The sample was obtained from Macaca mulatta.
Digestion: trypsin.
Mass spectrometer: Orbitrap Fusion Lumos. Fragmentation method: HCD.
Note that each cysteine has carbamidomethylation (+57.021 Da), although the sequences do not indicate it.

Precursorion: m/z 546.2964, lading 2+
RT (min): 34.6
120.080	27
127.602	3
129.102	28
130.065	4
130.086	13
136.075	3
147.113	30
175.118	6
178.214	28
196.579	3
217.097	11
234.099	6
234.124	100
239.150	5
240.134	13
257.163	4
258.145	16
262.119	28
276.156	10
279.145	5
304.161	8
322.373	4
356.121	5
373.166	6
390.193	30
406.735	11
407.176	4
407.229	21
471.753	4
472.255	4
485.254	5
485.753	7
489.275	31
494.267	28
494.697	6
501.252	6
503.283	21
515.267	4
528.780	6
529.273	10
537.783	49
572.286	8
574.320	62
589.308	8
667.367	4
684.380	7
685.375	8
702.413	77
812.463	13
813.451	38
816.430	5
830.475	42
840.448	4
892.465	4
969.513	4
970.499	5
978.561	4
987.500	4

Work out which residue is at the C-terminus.
K, that is, lysine.

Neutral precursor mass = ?
The calculation (m/z − 1.00728) × 2 returns 1090.578 Da.

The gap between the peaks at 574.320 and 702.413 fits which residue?
That is a gap of 128.093, so it matches lysine (K) (residue mass 128.095).

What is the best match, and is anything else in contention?
NFQKAINEK (0.99)

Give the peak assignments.
147.11 = y(1) | 276.16 = y(2) | 390.19 = y(3) | 503.28 = y(4) | 574.32 = y(5) | 702.41 = y(6) | 830.48 = y(7) | 489.28 = y(8)++ | 262.12 = b(2) | 589.31 = b(5) | 816.43 = b(7) | 129.10 = y(1)-H2O | 130.09 = y(1)-NH3 | 258.15 = y(2)-H2O | 373.17 = y(3)-NH3 | 279.15 = y(5)-NH3++ | 812.46 = y(7)-H2O | 813.45 = y(7)-NH3 | 406.74 = y(7)-H2O++ | 407.23 = y(7)-NH3++ | 501.25 = b(4)-NH3 | 572.29 = b(5)-NH3 | 684.38 = b(6)-H2O | 685.38 = b(6)-NH3 | 234.12 = a(2) | 537.78 = p-NH3++ | 257.16 = internal-QK | 120.08 = F immonium